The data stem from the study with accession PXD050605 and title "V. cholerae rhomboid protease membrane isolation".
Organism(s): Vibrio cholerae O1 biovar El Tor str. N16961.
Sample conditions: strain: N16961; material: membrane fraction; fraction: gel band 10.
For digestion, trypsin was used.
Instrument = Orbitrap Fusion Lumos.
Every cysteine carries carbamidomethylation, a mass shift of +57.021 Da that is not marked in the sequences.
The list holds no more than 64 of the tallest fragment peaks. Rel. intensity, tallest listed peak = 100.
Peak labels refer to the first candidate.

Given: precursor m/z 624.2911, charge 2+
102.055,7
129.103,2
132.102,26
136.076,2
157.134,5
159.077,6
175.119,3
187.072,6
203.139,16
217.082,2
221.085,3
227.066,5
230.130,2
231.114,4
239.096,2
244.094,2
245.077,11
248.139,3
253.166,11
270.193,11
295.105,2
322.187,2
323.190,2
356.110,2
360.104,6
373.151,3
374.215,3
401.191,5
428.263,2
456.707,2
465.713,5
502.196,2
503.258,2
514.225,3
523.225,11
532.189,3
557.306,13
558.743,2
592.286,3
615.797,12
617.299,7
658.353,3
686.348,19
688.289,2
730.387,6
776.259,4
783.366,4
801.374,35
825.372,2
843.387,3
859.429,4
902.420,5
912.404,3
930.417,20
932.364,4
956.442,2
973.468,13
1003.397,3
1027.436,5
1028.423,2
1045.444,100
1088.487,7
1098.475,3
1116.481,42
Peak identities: b9 at 1045.44, b10 at 1116.48, b7 at 801.37, y1 at 132.10, b8 at 930.42, b6 at 686.35, y2 at 203.14, b5 at 557.31, b2-NH3 at 253.17, b9++ at 523.23, b2 at 270.19, int(ED) at 245.08, imm E at 102.06, a10 at 1088.49, int(DED) at 360.10, int(TG) at 159.08, int(GE) at 187.07, a8 at 902.42, b7++ at 401.19, b9-H2O at 1027.44, b8++ at 465.71, int(ED-H2O) at 227.07, b7-H2O at 783.37, b9-H2O++ at 514.23, a6 at 658.35, b8-H2O at 912.40, b10-H2O at 1098.48, b4 at 428.26, b8-H2O++ at 456.71, int(ED-CO) at 217.08, b9-NH3 at 1028.42, b10++ at 558.74
Suggested sequence: IRTGEEDEDAI (secure)
Chemical formula: C50H82N14O23; Mass error: -0.1 ppm; Taxon: Vibrio cholerae; Neutral mass: 1246.568 Da
Likely interfering peptide: QFNELNEAQR (2+), giving y1 at 175.12, y3 at 374.22, y4 at 503.26, y5 at 617.30, y6 at 730.39, y7 at 859.43, y8 at 973.47